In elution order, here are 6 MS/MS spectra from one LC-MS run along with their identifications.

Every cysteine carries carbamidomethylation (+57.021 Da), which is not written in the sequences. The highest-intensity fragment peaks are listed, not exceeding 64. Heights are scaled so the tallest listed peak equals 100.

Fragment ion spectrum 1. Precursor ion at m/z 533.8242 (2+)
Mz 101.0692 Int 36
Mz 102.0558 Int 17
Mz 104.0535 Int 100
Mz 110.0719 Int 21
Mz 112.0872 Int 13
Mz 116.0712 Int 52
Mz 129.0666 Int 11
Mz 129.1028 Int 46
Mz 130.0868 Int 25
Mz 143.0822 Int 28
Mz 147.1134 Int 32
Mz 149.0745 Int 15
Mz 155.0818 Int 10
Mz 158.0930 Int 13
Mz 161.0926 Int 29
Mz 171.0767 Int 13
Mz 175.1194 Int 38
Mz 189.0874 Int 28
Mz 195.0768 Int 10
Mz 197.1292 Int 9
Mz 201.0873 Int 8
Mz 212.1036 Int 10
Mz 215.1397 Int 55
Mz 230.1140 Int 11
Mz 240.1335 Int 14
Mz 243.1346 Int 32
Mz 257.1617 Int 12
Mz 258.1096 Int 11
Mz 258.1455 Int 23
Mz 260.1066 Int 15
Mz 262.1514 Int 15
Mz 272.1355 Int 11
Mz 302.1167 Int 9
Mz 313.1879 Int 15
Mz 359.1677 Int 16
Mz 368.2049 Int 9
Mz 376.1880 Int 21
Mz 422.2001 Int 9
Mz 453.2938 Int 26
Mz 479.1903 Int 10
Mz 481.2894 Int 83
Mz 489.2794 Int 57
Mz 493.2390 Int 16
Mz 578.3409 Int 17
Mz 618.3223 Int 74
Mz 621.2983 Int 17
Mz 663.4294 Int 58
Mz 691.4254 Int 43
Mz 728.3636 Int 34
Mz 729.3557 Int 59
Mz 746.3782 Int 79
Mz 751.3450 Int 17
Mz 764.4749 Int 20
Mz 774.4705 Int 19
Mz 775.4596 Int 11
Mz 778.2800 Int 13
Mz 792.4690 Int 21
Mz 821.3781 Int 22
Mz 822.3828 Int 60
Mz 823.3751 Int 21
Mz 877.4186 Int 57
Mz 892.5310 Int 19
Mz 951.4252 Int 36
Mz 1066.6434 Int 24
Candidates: {"RPNLPITQK": "99%"}
Molecular formula: C47H83N15O13
Error: +4.1 ppm
Backbone bonds with an ion: 6 of 8
Measured neutral mass: 1065.634 Da
Identified fragments: 147.1134 = y1; 368.2049 = b3; 481.2894 = b4; 578.3409 = b5; 691.4254 = b6; 792.4690 = b7; 129.1028 = y1-H2O; 130.0868 = y1-NH3; 257.1617 = y2-H2O; 258.1455 = y2-NH3; 892.5310 = y8-H2O; 774.4705 = b7-H2O; 453.2938 = a4; 663.4294 = a6; 764.4749 = a7; 1066.6434 = parent; 112.0872 = Imm-R-NH3
Likely co-fragmented peptide: STMQELNSR, charge 2, m/z 533.26; its peaks: 175.1194 = y1; 189.0874 = b2; 262.1514 = y2; 489.2794 = y4; 618.3223 = y5; 746.3782 = y6; 877.4186 = y7

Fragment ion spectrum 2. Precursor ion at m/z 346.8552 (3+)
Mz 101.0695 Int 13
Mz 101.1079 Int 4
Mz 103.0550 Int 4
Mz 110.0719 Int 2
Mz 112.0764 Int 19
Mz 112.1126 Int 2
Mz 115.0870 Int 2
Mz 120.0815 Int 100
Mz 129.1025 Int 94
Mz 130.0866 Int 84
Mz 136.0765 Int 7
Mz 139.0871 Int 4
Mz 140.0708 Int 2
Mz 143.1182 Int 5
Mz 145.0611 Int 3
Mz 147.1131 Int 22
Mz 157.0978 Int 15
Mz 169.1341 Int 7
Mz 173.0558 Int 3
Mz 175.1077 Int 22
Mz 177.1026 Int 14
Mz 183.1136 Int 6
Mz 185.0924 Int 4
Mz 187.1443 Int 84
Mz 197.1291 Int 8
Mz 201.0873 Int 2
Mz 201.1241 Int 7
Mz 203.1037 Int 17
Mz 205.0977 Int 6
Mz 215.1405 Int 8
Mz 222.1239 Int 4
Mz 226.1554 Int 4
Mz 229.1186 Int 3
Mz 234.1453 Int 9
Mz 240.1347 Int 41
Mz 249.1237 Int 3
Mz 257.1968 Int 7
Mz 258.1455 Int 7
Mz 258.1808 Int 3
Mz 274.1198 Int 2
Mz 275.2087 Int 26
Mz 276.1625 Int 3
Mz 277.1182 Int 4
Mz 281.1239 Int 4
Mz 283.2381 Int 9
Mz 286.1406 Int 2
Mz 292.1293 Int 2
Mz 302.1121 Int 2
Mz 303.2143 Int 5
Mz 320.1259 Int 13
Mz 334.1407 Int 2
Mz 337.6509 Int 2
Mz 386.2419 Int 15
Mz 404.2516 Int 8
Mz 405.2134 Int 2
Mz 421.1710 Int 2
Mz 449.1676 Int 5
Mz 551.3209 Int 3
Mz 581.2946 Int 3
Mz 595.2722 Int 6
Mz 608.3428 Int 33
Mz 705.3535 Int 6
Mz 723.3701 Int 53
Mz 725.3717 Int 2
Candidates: {"TTIDGFEKK": "99%"}
Molecular formula: C46H75N11O16
Error: +4.3 ppm
Backbone bonds with an ion: 7 of 8
Measured neutral mass: 1037.544 Da
Identified fragments: 147.1131 = y1; 275.2087 = y2; 404.2516 = y3; 551.3209 = y4; 276.1625 = y4^2; 608.3428 = y5; 723.3701 = y6; 203.1037 = b2; 129.1025 = y1-H2O; 130.0866 = y1-NH3; 257.1968 = y2-H2O; 258.1808 = y2-NH3; 386.2419 = y3-H2O; 705.3535 = y6-H2O; 185.0924 = b2-H2O; 175.1077 = a2; 145.0611 = int(DG-CO); 173.0558 = int(DG); 177.1026 = int(GF-CO); 187.1443 = int(TI-CO); 197.1291 = int(TI-H2O); 201.1241 = int(ID-CO); 205.0977 = int(GF); 215.1405 = int(TI); 229.1186 = int(ID); 240.1347 = int(EK-H2O); 249.1237 = int(FE-CO); 258.1455 = int(EK); 277.1182 = int(FE); 286.1406 = int(IDG); 320.1259 = int(DGF); 334.1407 = int(GFE); 405.2134 = int(FEK); 449.1676 = int(DGFE); 101.1079 = Imm-K; 120.0815 = Imm-F

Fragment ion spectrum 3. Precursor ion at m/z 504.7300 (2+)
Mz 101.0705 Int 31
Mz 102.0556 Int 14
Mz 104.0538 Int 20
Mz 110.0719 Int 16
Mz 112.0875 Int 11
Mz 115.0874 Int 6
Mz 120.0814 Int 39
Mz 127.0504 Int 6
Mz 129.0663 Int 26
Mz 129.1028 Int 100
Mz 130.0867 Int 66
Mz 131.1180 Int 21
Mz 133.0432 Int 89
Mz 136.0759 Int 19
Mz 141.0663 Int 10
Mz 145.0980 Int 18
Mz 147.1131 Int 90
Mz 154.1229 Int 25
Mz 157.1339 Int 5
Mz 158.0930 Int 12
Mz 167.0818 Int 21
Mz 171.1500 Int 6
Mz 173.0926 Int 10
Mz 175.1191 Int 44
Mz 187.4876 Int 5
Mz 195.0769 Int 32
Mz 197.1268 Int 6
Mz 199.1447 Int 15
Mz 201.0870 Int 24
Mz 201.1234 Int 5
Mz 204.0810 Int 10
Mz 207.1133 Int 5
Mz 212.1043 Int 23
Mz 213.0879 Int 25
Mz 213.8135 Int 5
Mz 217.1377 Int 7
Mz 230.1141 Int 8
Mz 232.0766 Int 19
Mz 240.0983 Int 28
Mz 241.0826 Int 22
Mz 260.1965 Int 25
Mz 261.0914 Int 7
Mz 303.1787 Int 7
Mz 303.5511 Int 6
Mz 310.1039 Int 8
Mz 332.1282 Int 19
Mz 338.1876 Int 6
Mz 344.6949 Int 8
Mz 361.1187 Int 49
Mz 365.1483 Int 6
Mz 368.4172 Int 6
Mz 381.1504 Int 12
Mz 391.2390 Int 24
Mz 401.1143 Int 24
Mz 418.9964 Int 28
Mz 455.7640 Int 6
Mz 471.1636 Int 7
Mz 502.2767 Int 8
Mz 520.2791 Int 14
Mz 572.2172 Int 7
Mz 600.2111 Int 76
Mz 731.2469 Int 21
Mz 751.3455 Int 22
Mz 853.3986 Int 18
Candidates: {"QECAEMLK": "99%"}
Molecular formula: C40H69N11O15S2
Error: +3.8 ppm
Backbone bonds with an ion: 5 of 7
Measured neutral mass: 1007.445 Da
Identified fragments: 147.1131 = y1; 260.1965 = y2; 391.2390 = y3; 520.2791 = y4; 751.3455 = y6; 129.1028 = y1-H2O; 130.0867 = y1-NH3; 240.0983 = b2-H2O; 241.0826 = b2-NH3; 401.1143 = b3-NH3; 471.1636 = b4-H2O; 600.2111 = b5-H2O; 731.2469 = b6-H2O; 101.0705 = a1; 230.1141 = a2; 332.1282 = int(AEM); 361.1187 = int(ECA); 102.0556 = Imm-E; 104.0538 = Imm-M; 133.0432 = Imm-C(cam)

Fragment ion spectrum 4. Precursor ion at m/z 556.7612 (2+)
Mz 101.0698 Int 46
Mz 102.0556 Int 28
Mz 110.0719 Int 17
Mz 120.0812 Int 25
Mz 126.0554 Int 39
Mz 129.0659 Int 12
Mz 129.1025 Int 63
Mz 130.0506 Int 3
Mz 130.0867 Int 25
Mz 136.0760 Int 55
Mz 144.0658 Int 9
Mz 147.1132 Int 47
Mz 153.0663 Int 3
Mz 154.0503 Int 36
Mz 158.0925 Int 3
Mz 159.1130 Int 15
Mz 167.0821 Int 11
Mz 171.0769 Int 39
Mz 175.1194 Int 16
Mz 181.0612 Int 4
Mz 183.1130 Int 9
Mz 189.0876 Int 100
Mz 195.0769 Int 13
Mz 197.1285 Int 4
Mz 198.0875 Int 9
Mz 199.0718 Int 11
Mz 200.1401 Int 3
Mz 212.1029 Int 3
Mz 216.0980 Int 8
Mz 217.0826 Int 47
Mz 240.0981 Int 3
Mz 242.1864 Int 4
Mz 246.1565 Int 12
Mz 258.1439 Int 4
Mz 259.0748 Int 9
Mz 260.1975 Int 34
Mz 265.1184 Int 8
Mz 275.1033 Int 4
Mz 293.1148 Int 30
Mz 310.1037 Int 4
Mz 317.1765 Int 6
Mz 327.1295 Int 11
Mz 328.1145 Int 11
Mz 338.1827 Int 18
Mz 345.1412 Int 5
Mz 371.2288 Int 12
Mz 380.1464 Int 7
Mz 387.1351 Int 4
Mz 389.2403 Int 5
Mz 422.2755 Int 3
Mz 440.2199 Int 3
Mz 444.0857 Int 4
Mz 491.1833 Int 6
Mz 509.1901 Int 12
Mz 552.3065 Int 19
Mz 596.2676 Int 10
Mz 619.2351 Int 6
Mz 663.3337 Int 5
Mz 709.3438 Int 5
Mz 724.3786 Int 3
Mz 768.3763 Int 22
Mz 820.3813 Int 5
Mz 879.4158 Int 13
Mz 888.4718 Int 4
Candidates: {"SEQSEYELK": "99%"}
Molecular formula: C47H73N11O20
Error: +4.1 ppm
Backbone bonds with an ion: 6 of 8
Measured neutral mass: 1111.508 Da
Identified fragments: 147.1132 = y1; 260.1975 = y2; 389.2403 = y3; 552.3065 = y4; 768.3763 = y6; 217.0826 = b2; 345.1412 = b3; 129.1025 = y1-H2O; 130.0867 = y1-NH3; 242.1864 = y2-H2O; 371.2288 = y3-H2O; 663.3337 = y5-H2O; 879.4158 = y7-NH3; 199.0718 = b2-H2O; 327.1295 = b3-H2O; 328.1145 = b3-NH3; 189.0876 = a2; 198.0875 = int(QS-H2O); 216.0980 = int(QS); 265.1184 = int(EY-CO); 275.1033 = int(EY-H2O); 293.1148 = int(EY); 380.1464 = int(SEY); 509.1901 = int(SEYE); 101.0698 = Imm-Q; 102.0556 = Imm-E; 136.0760 = Imm-Y

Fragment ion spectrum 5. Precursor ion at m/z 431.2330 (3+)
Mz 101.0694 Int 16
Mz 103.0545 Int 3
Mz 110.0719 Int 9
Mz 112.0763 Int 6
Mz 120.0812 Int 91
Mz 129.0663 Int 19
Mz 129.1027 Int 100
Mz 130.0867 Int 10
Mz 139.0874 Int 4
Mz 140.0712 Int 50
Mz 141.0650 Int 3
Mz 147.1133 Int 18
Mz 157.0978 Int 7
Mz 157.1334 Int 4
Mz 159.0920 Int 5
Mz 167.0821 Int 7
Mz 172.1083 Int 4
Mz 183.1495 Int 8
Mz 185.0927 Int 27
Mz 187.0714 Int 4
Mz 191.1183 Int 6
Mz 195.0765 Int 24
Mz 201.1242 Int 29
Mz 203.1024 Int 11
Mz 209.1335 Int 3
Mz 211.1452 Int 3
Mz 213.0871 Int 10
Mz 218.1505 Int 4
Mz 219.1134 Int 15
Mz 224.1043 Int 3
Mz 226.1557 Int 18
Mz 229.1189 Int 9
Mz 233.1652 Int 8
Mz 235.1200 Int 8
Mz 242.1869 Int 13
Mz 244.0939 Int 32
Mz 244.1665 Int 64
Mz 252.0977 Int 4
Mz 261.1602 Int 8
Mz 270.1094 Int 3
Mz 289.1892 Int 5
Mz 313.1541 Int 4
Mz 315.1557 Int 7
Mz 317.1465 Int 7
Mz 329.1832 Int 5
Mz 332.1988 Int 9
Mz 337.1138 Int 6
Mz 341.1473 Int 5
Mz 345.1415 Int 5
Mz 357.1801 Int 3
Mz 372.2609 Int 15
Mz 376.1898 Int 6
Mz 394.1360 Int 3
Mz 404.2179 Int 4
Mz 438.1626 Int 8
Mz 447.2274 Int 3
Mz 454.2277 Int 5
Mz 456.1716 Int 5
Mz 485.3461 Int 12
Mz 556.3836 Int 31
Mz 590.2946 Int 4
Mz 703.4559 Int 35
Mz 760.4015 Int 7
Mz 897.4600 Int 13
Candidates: {"SPLPHGIWDAAK": "99%"}
Molecular formula: C60H90N16O16
Error: +3.9 ppm
Backbone bonds with an ion: 8 of 11
Measured neutral mass: 1290.677 Da
Identified fragments: 147.1133 = y1; 218.1505 = y2; 289.1892 = y3; 404.2179 = y4; 590.2946 = y5; 760.4015 = y7; 897.4600 = y8; 185.0927 = b2; 129.1027 = y1-H2O; 130.0867 = y1-NH3; 201.1242 = y2-NH3; 167.0821 = b2-H2O; 157.0978 = a2; 110.0719 = Imm-H; 159.0920 = Imm-W
Likely co-fragmented peptide: ETGADLFALKPK, charge 3, m/z 430.58; its peaks: 244.1665 = y2; 372.2609 = y3; 485.3461 = y4; 556.3836 = y5; 703.4559 = y6

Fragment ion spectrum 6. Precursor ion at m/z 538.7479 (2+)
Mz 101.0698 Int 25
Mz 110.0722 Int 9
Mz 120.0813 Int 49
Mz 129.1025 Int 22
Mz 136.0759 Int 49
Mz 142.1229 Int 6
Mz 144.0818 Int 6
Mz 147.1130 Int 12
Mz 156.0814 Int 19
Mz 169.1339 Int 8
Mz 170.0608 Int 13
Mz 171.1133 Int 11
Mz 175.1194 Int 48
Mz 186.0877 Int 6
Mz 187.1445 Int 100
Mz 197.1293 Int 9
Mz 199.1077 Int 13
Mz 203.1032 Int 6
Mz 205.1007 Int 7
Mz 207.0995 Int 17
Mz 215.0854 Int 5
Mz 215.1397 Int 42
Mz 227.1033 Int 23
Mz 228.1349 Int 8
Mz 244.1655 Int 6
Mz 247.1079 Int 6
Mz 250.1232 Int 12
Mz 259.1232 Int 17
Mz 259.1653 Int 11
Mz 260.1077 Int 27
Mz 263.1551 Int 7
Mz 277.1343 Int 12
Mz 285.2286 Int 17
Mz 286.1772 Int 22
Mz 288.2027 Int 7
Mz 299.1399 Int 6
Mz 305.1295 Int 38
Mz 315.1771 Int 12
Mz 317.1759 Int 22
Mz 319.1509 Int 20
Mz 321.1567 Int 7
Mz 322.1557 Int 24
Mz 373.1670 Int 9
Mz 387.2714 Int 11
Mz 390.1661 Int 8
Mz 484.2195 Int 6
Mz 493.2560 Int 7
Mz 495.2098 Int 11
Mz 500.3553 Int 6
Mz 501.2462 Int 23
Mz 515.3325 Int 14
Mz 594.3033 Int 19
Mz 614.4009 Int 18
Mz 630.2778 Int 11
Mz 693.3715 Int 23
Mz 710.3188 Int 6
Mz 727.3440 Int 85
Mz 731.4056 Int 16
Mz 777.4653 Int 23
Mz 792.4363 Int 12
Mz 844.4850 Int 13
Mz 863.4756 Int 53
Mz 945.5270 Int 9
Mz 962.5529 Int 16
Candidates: {"WYPEYYR": "98%"}
Molecular formula: C54H65N11O13
Error: +4.6 ppm
Backbone bonds with an ion: 4 of 6
Measured neutral mass: 1075.481 Da
Identified fragments: 175.1194 = y1; 501.2462 = y3; 630.2778 = y4; 727.3440 = y5; 321.1567 = y2-NH3; 484.2195 = y3-NH3; 710.3188 = y5-NH3; 322.1557 = a2; 390.1661 = int(YPE); 136.0759 = Imm-Y
Likely co-fragmented peptide: TIAVVTFGNR, charge 2, m/z 539.31; its peaks: 215.1397 = b2; 286.1772 = b3; 594.3033 = y5; 693.3715 = y6; 792.4363 = y7; 863.4756 = y8

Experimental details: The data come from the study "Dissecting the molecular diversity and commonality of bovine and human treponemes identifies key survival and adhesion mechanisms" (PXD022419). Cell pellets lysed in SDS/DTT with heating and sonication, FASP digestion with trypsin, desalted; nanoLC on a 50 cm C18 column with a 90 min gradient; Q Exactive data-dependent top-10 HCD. Proteolysis: trypsin. Tandem mass spectra were obtained on Q Exactive.